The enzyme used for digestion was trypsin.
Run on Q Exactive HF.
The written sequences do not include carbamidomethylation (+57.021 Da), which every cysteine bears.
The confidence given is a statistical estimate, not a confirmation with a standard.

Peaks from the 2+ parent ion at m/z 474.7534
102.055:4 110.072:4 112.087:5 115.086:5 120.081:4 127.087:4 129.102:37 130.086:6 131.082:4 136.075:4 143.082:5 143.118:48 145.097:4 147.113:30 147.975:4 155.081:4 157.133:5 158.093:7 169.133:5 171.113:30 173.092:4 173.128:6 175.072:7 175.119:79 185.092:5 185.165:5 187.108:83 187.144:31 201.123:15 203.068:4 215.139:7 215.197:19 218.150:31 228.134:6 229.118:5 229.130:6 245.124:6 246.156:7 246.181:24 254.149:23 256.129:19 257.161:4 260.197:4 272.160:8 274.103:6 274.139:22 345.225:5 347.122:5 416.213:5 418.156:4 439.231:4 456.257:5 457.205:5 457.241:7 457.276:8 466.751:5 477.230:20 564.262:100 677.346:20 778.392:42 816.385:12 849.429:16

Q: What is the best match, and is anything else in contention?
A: VATISGSDAK
Conf.: 0.99

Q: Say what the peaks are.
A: y6 564.26; a2 143.12; y8 778.39; y1-H2O 129.10; y2 218.15; internal-TI-CO 187.14; b2 171.11; y1 147.11; b3-H2O 254.15; y5 477.23; y7 677.35; y9 849.43; y2-NH3 201.12; b3 272.16; internal-TI 215.14; internal-SD-CO 175.07; y1-NH3 130.09; internal-SDA 274.10; internal-SGSD 347.12; y9-H2O++ 416.21; internal-AT-CO 145.10; internal-AT 173.09; internal-SD 203.07; internal-AT-H2O 155.08

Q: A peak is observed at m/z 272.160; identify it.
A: m/z 272.160 is b3: the first 3 residues (VAT), charge 1+.